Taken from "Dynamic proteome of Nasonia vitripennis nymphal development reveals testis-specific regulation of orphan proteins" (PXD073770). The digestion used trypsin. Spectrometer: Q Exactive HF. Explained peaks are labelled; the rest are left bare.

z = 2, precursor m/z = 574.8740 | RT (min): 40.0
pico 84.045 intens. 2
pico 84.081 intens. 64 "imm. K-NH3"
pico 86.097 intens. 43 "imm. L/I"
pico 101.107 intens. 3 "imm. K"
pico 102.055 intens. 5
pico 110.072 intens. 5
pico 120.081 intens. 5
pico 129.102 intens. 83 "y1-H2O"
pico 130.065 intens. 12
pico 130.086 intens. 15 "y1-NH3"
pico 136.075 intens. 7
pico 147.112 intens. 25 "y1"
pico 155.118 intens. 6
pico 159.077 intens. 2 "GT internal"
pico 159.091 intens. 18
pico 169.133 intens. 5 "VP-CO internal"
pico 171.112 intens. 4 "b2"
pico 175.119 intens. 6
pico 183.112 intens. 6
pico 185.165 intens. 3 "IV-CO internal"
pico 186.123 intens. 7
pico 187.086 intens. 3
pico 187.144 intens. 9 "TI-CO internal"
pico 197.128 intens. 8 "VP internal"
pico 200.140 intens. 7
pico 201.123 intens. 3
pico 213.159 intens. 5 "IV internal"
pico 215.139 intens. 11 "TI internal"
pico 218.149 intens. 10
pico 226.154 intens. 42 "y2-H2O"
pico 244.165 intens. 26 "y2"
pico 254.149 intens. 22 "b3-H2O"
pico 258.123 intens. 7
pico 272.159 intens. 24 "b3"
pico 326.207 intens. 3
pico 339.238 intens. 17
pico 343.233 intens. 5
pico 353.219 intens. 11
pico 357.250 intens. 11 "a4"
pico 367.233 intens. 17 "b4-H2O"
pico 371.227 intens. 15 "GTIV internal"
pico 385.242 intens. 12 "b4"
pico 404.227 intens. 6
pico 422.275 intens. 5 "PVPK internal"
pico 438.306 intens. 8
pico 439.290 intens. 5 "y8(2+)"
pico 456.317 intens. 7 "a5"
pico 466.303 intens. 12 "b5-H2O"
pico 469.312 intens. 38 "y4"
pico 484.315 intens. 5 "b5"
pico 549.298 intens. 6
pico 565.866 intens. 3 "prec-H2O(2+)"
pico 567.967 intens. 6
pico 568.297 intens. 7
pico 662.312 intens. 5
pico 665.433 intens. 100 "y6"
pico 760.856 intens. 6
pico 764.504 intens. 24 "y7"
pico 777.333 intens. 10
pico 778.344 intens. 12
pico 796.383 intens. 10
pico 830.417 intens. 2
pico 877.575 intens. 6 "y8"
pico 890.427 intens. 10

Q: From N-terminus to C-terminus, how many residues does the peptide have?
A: Peptide length = 11 residues.

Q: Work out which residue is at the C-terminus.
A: K, that is, lysine.

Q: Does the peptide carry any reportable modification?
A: No.

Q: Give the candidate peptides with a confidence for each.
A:
1. LGTIVPVPKPK [99%]

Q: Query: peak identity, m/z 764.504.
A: mz=764.504; ion=y7; description=the last 7 residues (VPVPKPK), charge 1+

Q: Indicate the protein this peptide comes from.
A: Multifunctional fusion protein (A0A7M7LJ07), residues 22 to 32.